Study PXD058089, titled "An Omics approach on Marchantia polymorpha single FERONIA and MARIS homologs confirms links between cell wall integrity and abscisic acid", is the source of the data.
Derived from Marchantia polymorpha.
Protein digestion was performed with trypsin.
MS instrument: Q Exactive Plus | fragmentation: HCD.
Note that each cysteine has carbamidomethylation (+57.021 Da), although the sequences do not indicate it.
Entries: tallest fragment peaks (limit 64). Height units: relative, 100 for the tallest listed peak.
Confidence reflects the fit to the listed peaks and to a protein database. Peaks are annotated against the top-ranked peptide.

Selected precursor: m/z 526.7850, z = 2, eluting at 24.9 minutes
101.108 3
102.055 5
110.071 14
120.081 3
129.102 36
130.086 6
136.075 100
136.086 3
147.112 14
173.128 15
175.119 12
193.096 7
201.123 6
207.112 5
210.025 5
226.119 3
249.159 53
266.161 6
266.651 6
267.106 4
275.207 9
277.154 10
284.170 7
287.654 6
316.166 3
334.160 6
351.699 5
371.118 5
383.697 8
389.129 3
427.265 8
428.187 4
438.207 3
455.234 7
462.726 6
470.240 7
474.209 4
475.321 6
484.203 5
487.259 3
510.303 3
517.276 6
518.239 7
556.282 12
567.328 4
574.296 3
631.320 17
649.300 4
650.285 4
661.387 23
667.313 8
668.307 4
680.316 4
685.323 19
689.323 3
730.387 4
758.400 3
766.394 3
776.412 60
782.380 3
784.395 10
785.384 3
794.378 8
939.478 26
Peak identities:
147.11	y1 +K
275.21	y2 +K
475.32	y4 +SI
661.39	y6 +GE
776.41	y7 +D
939.48	y8 +Y
470.24	y8++
277.15	b2 +LY
129.10	y1-H2O
130.09	y1-NH3
758.40	y7-H2O
249.16	a2
173.13	int(SI-CO)
201.12	int(SI)
389.13	int(DGES)
101.11	imm(K)
102.06	imm(E)
136.08	imm(Y)
Candidate: LYDGESIKK (confident, 99%)
Modified residues: none; Theoretical neutral mass: 1051.5550 Da; Precursor error: +0.4 ppm; Intensity explained: 58%; Bonds covered: 6 of 8; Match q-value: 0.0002; From protein: EF-hand domain-containing protein (AXG93_4461s1300, A0A176WRB5); Order not shown by the fragments: G4-E5, S6-I7
Another precursor seems to contribute: KNIAM[+15.9949]GYVETGNHK, 3+, precursor 526.60. Ions: y2 284.17, b4 427.27, y4 455.23, y5 556.28, b5 574.30, b6 631.32, y6 685.32, y7 784.40